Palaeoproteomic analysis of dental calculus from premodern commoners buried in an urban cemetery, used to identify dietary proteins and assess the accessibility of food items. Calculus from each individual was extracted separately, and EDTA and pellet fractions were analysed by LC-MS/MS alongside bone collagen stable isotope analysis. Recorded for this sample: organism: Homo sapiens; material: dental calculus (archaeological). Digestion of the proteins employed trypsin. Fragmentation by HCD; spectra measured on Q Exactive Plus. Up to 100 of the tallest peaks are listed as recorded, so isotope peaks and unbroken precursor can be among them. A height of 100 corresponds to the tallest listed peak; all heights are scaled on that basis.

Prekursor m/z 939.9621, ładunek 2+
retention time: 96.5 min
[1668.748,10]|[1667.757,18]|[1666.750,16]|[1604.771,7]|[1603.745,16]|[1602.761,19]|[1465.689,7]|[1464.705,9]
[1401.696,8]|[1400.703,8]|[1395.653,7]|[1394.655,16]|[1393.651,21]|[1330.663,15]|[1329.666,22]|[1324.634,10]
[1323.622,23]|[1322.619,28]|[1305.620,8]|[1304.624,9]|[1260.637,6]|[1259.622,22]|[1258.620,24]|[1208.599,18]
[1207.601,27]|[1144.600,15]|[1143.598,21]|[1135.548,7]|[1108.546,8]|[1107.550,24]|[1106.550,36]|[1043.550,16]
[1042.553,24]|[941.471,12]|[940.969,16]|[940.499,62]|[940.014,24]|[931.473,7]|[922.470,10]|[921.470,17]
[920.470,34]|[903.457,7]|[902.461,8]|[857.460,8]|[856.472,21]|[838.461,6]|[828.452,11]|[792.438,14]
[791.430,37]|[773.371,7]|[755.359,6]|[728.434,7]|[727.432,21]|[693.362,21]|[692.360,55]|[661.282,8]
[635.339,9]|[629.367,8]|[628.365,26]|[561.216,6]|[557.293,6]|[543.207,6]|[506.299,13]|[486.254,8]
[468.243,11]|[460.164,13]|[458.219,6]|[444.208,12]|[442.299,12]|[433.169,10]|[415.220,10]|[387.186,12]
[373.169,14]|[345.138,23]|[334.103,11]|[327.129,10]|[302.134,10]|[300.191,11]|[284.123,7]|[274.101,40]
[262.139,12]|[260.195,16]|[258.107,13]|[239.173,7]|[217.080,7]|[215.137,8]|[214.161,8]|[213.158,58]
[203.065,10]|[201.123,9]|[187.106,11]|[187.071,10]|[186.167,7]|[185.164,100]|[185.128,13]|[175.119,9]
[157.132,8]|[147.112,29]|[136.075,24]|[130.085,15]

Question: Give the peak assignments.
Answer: 130.085 [y1-NH3] | 147.112 [y1] | 185.164 [a2] | 186.167 [a2+i] | 187.071 [internal-N(+0.98)A] | 187.106 [internal-VS] | 203.065 [internal-SN(+0.98)] | 213.158 [b2] | 214.161 [b2+i] | 217.080 [internal-DT] | 258.107 [internal-N(+0.98)AA] | 260.195 [y2] | 274.101 [internal-SN(+0.98)A] | 284.123 [internal-VSN(+0.98)-H2O] | 300.191 [b3] | 302.134 [internal-VSN(+0.98)] | 334.103 [internal-GEM(+15.99)] | 345.138 [internal-SN(+0.98)AA] | 373.169 [internal-VSN(+0.98)A] | 415.220 [b4] | 442.299 [y4-CH4SO] | 468.243 [b5-H2O] | 486.254 [b5] | 506.299 [y4] | 557.293 [b6] | 628.365 [y6-CH4SO] | 629.367 [y6-CH4SO+i] | 635.339 [y5] | 692.360 [y6] | 693.362 [y6+i] | 727.432 [y7-CH4SO] | 728.434 [y7-CH4SO+i] | 755.359 [b8-H2O] | 773.371 [b8] | 791.430 [y7] | 792.438 [y7+i] | 856.472 [y8-CH4SO] | 902.461 [y8-H2O] | 920.470 [y8] | 921.470 [y8+i] | 922.470 [y8+2i] | 1042.553 [y9-CH4SO] | 1043.550 [y9-CH4SO+i] | 1106.550 [y9] | 1107.550 [y9+i] | 1108.546 [y9+2i] | 1143.598 [y10-CH4SO] | 1144.600 [y10-CH4SO+i] | 1207.601 [y10] | 1208.599 [y10+i] | 1258.620 [y11-CH4SO] | 1259.622 [y11-CH4SO+i] | 1304.624 [y11-H2O] | 1305.620 [y11-H2O+i] | 1322.619 [y11] | 1323.622 [y11+i] | 1324.634 [y11+2i] | 1329.666 [y12-CH4SO] | 1330.663 [y12-CH4SO+i] | 1393.651 [y12] | 1394.655 [y12+i] | 1395.653 [y12+2i] | 1400.703 [y13-CH4SO] | 1401.696 [y13-CH4SO+i] | 1464.705 [y13] | 1602.761 [y15-CH4SO] | 1666.750 [y15] | 1667.757 [y15+i] | 1668.748 [y15+2i]

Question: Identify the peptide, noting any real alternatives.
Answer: IVSN(+0.98)AADTWEVGEM(+15.99)VIK
ID confidence: 99%